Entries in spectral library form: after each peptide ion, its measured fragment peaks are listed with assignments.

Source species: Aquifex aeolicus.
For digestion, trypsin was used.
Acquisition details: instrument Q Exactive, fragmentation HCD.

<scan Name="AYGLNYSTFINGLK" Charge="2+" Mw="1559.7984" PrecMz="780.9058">
<data>
<pt peak_mz="171.1127" I="15" annotation="internal GL"/>
<pt peak_mz="175.1189" I="15"/>
<pt peak_mz="197.1282" I="25"/>
<pt peak_mz="201.0869" I="15"/>
<pt peak_mz="201.1232" I="17"/>
<pt peak_mz="207.1126" I="77" annotation="a2"/>
<pt peak_mz="215.1389" I="15"/>
<pt peak_mz="228.1338" I="16" annotation="internal LN"/>
<pt peak_mz="235.1073" I="47" annotation="b2"/>
<pt peak_mz="250.1187" I="12"/>
<pt peak_mz="276.1331" I="14"/>
<pt peak_mz="285.1554" I="20" annotation="internal GLN"/>
<pt peak_mz="292.1287" I="100" annotation="b3"/>
<pt peak_mz="317.2180" I="15" annotation="y3"/>
<pt peak_mz="326.1705" I="27"/>
<pt peak_mz="377.2183" I="19"/>
<pt peak_mz="431.2617" I="35" annotation="y4"/>
<pt peak_mz="466.1928" I="14" annotation="internal NYST"/>
<pt peak_mz="474.2342" I="21"/>
<pt peak_mz="502.2288" I="15" annotation="b5-NH3"/>
<pt peak_mz="544.3475" I="22" annotation="y5"/>
<pt peak_mz="687.4138" I="85"/>
<pt peak_mz="691.4158" I="21" annotation="y6"/>
<pt peak_mz="792.4606" I="37" annotation="y7"/>
<pt peak_mz="800.4982" I="51"/>
<pt peak_mz="849.3745" I="17"/>
<pt peak_mz="871.5350" I="66"/>
<pt peak_mz="879.4936" I="99" annotation="y8"/>
<pt peak_mz="888.5195" I="20"/>
<pt peak_mz="890.5395" I="14"/>
<pt peak_mz="891.5274" I="12"/>
<pt peak_mz="942.5717" I="79"/>
<pt peak_mz="1019.5889" I="18"/>
<pt peak_mz="1042.5566" I="62" annotation="y9"/>
<pt peak_mz="1070.6315" I="42"/>
<pt peak_mz="1139.5690" I="13" annotation="y10-NH3"/>
<pt peak_mz="1156.5991" I="81" annotation="y10"/>
<pt peak_mz="1217.7001" I="24"/>
<pt peak_mz="1326.7036" I="39" annotation="y12"/>
<pt peak_mz="1346.7394" I="14"/>
</data>
</scan>
Match probability: 99%

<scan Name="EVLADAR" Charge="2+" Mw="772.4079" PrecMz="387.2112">
<data>
<pt peak_mz="155.1173" I="2"/>
<pt peak_mz="156.1021" I="5"/>
<pt peak_mz="157.1339" I="6" annotation="internal LA-CO"/>
<pt peak_mz="158.0924" I="3" annotation="y1-NH3"/>
<pt peak_mz="175.1190" I="12" annotation="y1"/>
<pt peak_mz="183.1129" I="39"/>
<pt peak_mz="185.1288" I="4" annotation="internal LA"/>
<pt peak_mz="185.1644" I="2"/>
<pt peak_mz="187.0710" I="1" annotation="internal AD"/>
<pt peak_mz="197.1285" I="3"/>
<pt peak_mz="200.1391" I="3"/>
<pt peak_mz="201.1234" I="54" annotation="a2"/>
<pt peak_mz="204.1342" I="2"/>
<pt peak_mz="211.1071" I="8" annotation="b2-H2O"/>
<pt peak_mz="215.1388" I="4"/>
<pt peak_mz="229.1155" I="10" annotation="b2"/>
<pt peak_mz="243.1340" I="1"/>
<pt peak_mz="246.1559" I="100" annotation="y2"/>
<pt peak_mz="265.1516" I="3"/>
<pt peak_mz="272.1718" I="4"/>
<pt peak_mz="273.1550" I="5" annotation="y5(2+)"/>
<pt peak_mz="296.1969" I="1"/>
<pt peak_mz="300.1551" I="4" annotation="internal LAD"/>
<pt peak_mz="315.1663" I="1"/>
<pt peak_mz="324.1920" I="7" annotation="b3-H2O"/>
<pt peak_mz="333.1789" I="1"/>
<pt peak_mz="344.1578" I="3" annotation="y3-NH3"/>
<pt peak_mz="361.1829" I="31" annotation="y3"/>
<pt peak_mz="371.2019" I="1"/>
<pt peak_mz="415.1931" I="1" annotation="y4-NH3"/>
<pt peak_mz="432.2199" I="60" annotation="y4"/>
<pt peak_mz="528.2802" I="2" annotation="y5-NH3"/>
<pt peak_mz="529.2956" I="3"/>
<pt peak_mz="531.2882" I="2"/>
<pt peak_mz="545.3042" I="63" annotation="y5"/>
<pt peak_mz="644.3751" I="1" annotation="y6"/>
<pt peak_mz="660.3342" I="2"/>
</data>
</scan>
Match probability: 99%

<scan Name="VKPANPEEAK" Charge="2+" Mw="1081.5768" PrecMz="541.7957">
<data>
<pt peak_mz="159.2540" I="2"/>
<pt peak_mz="169.0968" I="5" annotation="internal PA"/>
<pt peak_mz="183.1487" I="5"/>
<pt peak_mz="218.1497" I="7" annotation="y2"/>
<pt peak_mz="228.1698" I="8" annotation="b2"/>
<pt peak_mz="283.1401" I="7" annotation="internal PAN"/>
<pt peak_mz="370.9559" I="3"/>
<pt peak_mz="427.1817" I="2" annotation="internal PEEA"/>
<pt peak_mz="428.2149" I="29" annotation="y8(2+)"/>
<pt peak_mz="492.2639" I="7" annotation="y9(2+)"/>
<pt peak_mz="509.2407" I="3"/>
<pt peak_mz="573.2869" I="18" annotation="y5"/>
<pt peak_mz="638.2761" I="9" annotation="internal PANPEE"/>
<pt peak_mz="687.3295" I="11" annotation="y6"/>
<pt peak_mz="709.3130" I="5"/>
<pt peak_mz="758.3694" I="7" annotation="y7"/>
<pt peak_mz="837.4225" I="2"/>
<pt peak_mz="855.4201" I="100" annotation="y8"/>
</data>
</scan>
Match probability: 99%